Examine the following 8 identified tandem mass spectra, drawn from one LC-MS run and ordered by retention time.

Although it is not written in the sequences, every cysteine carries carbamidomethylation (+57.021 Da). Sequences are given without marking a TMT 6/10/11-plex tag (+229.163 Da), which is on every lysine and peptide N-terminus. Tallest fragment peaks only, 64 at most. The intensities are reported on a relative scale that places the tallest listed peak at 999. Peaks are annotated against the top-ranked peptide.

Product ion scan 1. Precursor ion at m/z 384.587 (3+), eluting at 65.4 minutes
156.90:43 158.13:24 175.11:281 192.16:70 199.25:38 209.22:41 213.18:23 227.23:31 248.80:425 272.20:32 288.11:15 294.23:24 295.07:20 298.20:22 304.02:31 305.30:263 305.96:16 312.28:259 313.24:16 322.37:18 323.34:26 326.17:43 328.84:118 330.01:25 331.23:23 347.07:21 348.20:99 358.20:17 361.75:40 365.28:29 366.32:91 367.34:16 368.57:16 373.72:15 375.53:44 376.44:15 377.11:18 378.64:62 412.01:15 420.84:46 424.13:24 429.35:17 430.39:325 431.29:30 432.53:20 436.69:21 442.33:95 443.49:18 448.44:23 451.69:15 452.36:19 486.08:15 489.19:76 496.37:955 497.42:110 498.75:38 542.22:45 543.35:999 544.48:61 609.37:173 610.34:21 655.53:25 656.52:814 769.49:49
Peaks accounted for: 175.11: y1 | 192.16: y3^2 | 248.80: y4^2 | 294.23: y2-H2O | 305.30: y5^2 | 312.28: y2 | 328.84: b4^2 | 361.75: y6^2 | 365.28: y3-H2O | 420.84: b6^2 | 430.39: b2 | 431.29: b2 isotope | 496.37: y4 | 497.42: y4 isotope | 543.35: b3 | 544.48: b3 isotope | 609.37: y5 | 610.34: y5 isotope | 656.52: b4 | 769.49: b5
Top candidate: TVIIIAHR (prob. 99%)
Chemical formula: C50[13C]4H95N14[15N]O12
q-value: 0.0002
Residues the ladder does not order: T1-V2

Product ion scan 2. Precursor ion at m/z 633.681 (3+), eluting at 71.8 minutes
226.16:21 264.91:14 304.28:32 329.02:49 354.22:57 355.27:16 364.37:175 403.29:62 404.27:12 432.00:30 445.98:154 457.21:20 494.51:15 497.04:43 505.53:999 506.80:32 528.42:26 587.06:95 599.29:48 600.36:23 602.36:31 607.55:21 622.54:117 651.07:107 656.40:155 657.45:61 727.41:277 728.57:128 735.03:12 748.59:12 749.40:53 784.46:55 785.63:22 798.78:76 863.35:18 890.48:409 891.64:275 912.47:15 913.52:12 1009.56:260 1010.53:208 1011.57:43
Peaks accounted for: 304.28: y2 | 364.37: b5^2 | 403.29: y3 | 404.27: y3 isotope | 445.98: b6^2 | 505.53: y9^2 | 528.42: b3 | 587.06: y10^2 | 599.29: y5 | 600.36: y5 isotope | 622.54: y11^2 or b9^2 | 651.07: b10^2 | 656.40: y6 or b4 | 727.41: b5 | 728.57: b5 isotope | 749.40: b12^2 | 784.46: y7 | 785.63: y7 isotope | 890.48: b6 | 891.64: b6 isotope | 912.47: y8 | 1009.56: y9 | 1010.53: y9 isotope
Top candidate: QVAQAYPQQGPVVER (prob. 99%)
Chemical formula: C81[13C]4H136N23[15N]O25
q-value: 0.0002
Protein match: Divalent Anion:Na+ Symporter (PAPYR_5273, A0ABQ8UK20)
Residues: 289-303
Residues the ladder does not order: Q1-A3, Q4-A5, Q9-G10, P11-V12, E14-R15

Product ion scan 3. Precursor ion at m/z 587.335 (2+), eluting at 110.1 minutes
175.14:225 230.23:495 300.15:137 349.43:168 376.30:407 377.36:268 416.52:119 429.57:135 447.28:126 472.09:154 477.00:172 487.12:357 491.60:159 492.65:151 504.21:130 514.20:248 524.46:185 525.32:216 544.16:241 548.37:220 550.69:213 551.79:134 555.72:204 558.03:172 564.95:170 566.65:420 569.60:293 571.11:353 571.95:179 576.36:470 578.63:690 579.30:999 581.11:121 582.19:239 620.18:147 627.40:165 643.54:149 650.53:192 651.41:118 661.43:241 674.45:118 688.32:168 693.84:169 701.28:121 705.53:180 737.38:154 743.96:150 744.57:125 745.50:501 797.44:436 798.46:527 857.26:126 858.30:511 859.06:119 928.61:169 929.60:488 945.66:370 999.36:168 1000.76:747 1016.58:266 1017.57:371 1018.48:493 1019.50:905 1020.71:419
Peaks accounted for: 175.14: y1 | 300.15: y3-NH3 | 349.43: a1 | 487.12: y5 | 524.46: b2 | 578.63: prec-H2O^2 | 650.53: y6 | 744.57: b4 | 797.44: y7 | 928.61: b6 | 999.36: b7
Top candidate: FFYGLAAR (prob. 90%)
Chemical formula: C55[13C]4H85N12[15N]O12
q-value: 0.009
Protein match: Ribonuclease H2 subunit B (PAPYR_6949, A0ABQ8UE74)
Residues: 909-916
Residues the ladder does not order: L5-A6

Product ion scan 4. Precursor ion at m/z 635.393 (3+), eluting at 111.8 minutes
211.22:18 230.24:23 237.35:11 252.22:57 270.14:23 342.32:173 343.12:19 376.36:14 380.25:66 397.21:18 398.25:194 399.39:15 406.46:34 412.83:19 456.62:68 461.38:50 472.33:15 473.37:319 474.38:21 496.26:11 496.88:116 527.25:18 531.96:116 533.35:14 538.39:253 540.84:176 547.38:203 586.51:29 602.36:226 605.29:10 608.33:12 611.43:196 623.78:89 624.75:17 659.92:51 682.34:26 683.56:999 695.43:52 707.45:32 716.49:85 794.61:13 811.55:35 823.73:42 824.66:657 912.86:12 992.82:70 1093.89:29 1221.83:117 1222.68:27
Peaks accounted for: 342.32: y4^2 | 406.46: y5^2 | 456.62: b2 | 461.38: b7^2 | 473.37: y2 | 474.38: y2 isotope | 496.88: b8^2 | 531.96: y8-H2O^2 | 538.39: b9-H2O^2 | 540.84: y8^2 | 547.38: b9^2 | 586.51: y3 | 602.36: b10-H2O^2 | 611.43: b10^2 | 659.92: b11^2 | 683.56: y4 | 695.43: b5 | 707.45: b12-H2O^2 | 811.55: y5 | 824.66: b6 | 992.82: b8 | 1093.89: b9 | 1221.83: b10 | 1222.68: b10 isotope
Top candidate: LLPAAEPATQPLPK (prob. 99%)
Chemical formula: C83[13C]8H152N18[15N]2O23
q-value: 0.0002
Protein match: Major facilitator superfamily (MFS) profile domain-containing protein (PAPYR_1264, A0ABQ8UZ82)
Residues: 315-328
Residues the ladder does not order: L1-L2, P3-A5, P13-K14

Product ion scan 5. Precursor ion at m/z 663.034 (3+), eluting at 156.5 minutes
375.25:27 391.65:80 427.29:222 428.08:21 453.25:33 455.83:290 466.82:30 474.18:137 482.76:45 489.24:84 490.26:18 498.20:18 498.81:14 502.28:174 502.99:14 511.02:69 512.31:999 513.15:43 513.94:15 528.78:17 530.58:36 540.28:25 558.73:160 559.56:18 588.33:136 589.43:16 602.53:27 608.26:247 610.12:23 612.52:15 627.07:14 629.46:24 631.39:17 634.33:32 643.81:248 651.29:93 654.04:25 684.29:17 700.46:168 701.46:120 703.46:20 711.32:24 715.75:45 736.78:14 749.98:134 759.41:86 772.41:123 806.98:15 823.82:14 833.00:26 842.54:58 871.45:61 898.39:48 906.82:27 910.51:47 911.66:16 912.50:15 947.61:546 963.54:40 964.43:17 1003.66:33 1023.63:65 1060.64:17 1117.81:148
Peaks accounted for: 375.25: y3 | 427.29: y8-H2O^2 | 474.18: b2-NH3 | 489.24: y4 | 490.26: y4 isotope | 502.28: b7^2 | 558.73: b8^2 | 588.33: y5 | 589.43: y5 isotope | 608.26: b9^2 | 643.81: b10^2 | 700.46: b11^2 | 749.98: b12^2 | 772.41: y7 | 842.54: b14^2 | 871.45: y8
Top candidate: M[Oxidation]NVLNDALVAIVNAER (prob. 90%)
Chemical formula: C82[13C]4H148N23[15N]O27S
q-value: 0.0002
Protein match: 40S ribosomal protein S15a (PAPYR_7489, A0ABQ8UJZ8)
Residues: 4-19
Residues the ladder does not order: M1-A7, E15-R16

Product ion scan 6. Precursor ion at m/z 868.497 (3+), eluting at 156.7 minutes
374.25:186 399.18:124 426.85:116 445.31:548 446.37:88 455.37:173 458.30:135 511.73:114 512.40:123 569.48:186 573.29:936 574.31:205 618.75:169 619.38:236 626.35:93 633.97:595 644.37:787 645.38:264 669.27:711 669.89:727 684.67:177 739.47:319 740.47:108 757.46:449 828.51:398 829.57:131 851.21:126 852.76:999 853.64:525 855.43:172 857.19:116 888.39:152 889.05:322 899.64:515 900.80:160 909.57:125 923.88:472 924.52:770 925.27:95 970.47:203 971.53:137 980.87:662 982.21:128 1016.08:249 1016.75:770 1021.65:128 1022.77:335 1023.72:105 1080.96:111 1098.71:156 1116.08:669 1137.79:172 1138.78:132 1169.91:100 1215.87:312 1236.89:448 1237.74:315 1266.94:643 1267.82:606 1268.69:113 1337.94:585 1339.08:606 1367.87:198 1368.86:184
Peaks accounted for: 374.25: y3 | 445.31: y4 | 446.37: y4 isotope | 458.30: b2 | 573.29: y5 | 574.31: y5 isotope | 626.35: b4 or y6-H2O | 633.97: y13^2 | 644.37: y6 | 645.38: y6 isotope | 684.67: y14^2 | 739.47: b5 or y7-H2O | 757.46: y7 | 828.51: y8 | 829.57: y8 isotope | 852.76: b6 | 853.64: b6 isotope | 899.64: y9 | 900.80: y9 isotope | 909.57: b7 | 924.52: b17^2 | 970.47: y10 | 971.53: y10 isotope | 980.87: b18^2 | 1016.08: b19^2 or y21-H2O^2 | 1022.77: b8 | 1023.72: b8 isotope | 1098.71: y11 | 1116.08: b21^2 | 1137.79: b9 | 1138.78: b9 isotope | 1169.91: y12 | 1236.89: b10 | 1237.74: b10 isotope | 1266.94: y13 | 1267.82: y13 isotope | 1337.94: b11 | 1339.08: b11 isotope | 1367.87: y14 | 1368.86: y14 isotope
Top candidate: LDPALLGLDVTPAQAAALAQAQAR (prob. 99%)
Chemical formula: C112[13C]4H196N31[15N]O35
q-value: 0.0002
Protein match: 4-alpha-glucanotransferase (PAPYR_3605, A0ABQ8UQA7)
Residues: 702-725
Residues the ladder does not order: L1-D2, P3-L6, Q22-R24

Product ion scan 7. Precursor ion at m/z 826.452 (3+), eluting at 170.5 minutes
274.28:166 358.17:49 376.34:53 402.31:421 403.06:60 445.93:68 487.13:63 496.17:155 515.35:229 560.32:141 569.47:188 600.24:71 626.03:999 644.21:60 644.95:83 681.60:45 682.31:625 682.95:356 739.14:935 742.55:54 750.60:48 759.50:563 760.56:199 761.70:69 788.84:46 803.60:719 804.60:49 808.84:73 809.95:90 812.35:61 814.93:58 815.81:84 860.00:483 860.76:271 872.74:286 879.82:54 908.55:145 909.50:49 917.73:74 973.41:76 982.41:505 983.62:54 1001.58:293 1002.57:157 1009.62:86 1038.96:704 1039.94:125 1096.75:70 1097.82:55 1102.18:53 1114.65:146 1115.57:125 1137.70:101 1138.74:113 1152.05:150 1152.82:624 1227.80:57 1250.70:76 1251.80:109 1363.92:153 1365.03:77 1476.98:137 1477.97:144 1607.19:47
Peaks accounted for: 274.28: y2 | 402.31: y3 | 515.35: y4 | 569.47: b8^2 | 626.03: b9^2 | 682.31: b10^2 | 739.14: b11^2 | 742.55: y6-NH3 | 759.50: y6 | 760.56: y6 isotope | 803.60: b12^2 | 860.00: b13^2 | 872.74: y7 | 908.55: b6 | 909.50: b6 isotope | 917.73: b14^2 | 982.41: b15^2 | 1001.58: y8 | 1002.57: y8 isotope | 1009.62: b7 | 1038.96: b16^2 | 1096.75: y9-H2O | 1097.82: y9-H2O isotope | 1114.65: y9 | 1115.57: y9 isotope | 1137.70: b8 | 1152.05: b18^2 | 1227.80: y10 | 1250.70: b9 | 1363.92: b10 | 1365.03: b10 isotope | 1476.98: b11 | 1477.97: b11 isotope
Top candidate: VYDETATQLLLEIDELQVR (prob. 99%)
Chemical formula: C107[13C]4H182N25[15N]O37
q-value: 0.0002
Protein match: Narbonolide/10-deoxymethynolide synthase PikA1 (PAPYR_8948, A0ABQ8U9J5)
Residues: 4034-4052
Residues the ladder does not order: V1-A6

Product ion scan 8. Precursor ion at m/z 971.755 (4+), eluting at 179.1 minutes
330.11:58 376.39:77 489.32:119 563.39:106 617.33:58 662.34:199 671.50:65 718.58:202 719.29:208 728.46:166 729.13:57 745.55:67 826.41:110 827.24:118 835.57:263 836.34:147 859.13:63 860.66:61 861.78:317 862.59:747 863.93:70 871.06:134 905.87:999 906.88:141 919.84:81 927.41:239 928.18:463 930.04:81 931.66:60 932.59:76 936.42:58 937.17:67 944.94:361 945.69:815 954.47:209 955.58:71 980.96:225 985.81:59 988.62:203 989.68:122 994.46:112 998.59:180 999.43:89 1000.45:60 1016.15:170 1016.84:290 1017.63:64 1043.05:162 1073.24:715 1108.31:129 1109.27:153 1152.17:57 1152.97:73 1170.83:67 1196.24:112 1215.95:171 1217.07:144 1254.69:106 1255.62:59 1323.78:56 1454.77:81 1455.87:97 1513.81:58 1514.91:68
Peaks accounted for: 376.39: y1 | 489.32: y2 | 563.39: b8^2 | 617.33: y3 | 728.46: y4-NH3 | 745.55: y4 | 835.57: b13^2 | 871.06: b14^2 | 931.66: y6 | 944.94: y15^2 | 980.96: y16^2 | 988.62: y7 | 989.68: y7 isotope | 994.46: b7 | 998.59: b17^2 | 1016.15: y17^2 | 1108.31: y19^2 | 1215.95: y21^2 | 1254.69: b9 | 1255.62: b9 isotope | 1454.77: b11
Top candidate: AIAMNTYMESIQSALAAPMLDTETLGDAQQLK (prob. 90%)
Chemical formula: C162[13C]8H281N39[15N]2O55S3
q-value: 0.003
Protein match: Alpha-actinin A (PAPYR_10900, A0ABQ8U4V7)
Residues: 1202-1233
Residues the ladder does not order: A1-Y7, S10-I11, Q12-S13, P18-L25, D27-A28

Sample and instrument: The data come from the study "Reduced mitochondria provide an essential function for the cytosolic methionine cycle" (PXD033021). Species sampled: Paratrimastix pyriformis. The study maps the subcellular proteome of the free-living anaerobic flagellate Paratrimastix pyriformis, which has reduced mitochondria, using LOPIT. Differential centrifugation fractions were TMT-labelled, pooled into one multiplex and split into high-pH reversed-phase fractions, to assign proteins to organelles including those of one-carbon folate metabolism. Recorded for this sample: material: cells; tmt channels: differential centrifugation subcellular fractions (LOPIT). Protein digestion was performed with trypsin. For these measurements the instrument was Orbitrap Fusion and fragmentation was done by CID. Fragment tolerance: 0.5 m/z.